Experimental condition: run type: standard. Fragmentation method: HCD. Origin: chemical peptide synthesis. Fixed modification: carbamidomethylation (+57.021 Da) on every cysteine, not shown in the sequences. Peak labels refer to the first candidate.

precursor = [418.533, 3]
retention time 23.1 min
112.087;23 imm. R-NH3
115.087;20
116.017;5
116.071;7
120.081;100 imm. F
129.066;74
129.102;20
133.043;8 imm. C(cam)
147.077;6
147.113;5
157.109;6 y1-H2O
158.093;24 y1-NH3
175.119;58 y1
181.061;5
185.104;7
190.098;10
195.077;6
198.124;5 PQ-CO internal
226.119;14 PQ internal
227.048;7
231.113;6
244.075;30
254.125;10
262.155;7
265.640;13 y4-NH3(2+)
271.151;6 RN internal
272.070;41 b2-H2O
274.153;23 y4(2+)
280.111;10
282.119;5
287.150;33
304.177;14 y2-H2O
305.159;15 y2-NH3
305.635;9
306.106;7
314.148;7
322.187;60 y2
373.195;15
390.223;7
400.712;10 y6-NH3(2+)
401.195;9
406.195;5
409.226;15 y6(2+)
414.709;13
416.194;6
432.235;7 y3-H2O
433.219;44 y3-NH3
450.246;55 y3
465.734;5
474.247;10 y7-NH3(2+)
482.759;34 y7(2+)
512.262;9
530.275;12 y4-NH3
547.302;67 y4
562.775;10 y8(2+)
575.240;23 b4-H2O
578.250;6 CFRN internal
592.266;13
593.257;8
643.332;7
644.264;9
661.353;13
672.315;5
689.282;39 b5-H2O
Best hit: ECFRNPQFR
How sure: high, 99%
Modified residues: only the fixed ones; Theoretical neutral mass: 1252.5771 Da; Explained intensity: 64%; Bond coverage: 7 of 8; Order not fixed by the main ion series: R4-N5